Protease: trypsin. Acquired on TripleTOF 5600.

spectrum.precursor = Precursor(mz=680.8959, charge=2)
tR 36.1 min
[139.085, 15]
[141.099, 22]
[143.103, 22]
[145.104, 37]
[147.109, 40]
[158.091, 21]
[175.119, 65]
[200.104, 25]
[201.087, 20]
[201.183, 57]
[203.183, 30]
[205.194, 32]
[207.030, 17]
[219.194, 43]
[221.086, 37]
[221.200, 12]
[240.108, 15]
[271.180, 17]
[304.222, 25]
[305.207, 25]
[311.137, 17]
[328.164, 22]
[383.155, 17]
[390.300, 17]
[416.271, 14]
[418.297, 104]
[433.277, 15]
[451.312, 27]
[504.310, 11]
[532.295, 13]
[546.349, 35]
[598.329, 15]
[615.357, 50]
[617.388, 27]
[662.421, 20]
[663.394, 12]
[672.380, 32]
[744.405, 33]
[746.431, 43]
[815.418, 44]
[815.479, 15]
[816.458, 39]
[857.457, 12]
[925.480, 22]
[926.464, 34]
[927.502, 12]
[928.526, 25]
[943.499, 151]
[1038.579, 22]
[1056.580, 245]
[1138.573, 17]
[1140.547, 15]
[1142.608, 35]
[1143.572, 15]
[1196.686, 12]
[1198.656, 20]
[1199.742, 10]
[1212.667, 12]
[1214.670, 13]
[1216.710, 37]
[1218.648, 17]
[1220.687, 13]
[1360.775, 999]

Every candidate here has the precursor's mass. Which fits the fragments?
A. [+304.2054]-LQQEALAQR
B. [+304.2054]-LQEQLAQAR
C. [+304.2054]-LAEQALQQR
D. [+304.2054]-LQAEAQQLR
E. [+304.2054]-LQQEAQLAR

D
Match counts for b and y ions: 4 for A, 4 for B, 5 for C, 8 for D and 4 for E.

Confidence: probable, 95%
Annotated peaks: y1-NH3 (158.091) | y1 (175.119) | y2-NH3 (271.180) | internal AQQ (328.164) | a1 (390.300) | b1 (418.297) | b2 (546.349) | y5-NH3 (598.329) | y5 (615.357) | b3 (617.388) | precursor-NH3^2 (672.380) | y6 (744.405) | b4 (746.431) | y8-H2O (925.480) | y8-NH3 (926.464) | b6-H2O (927.502) | y8 (943.499) | b7-NH3 (1056.580)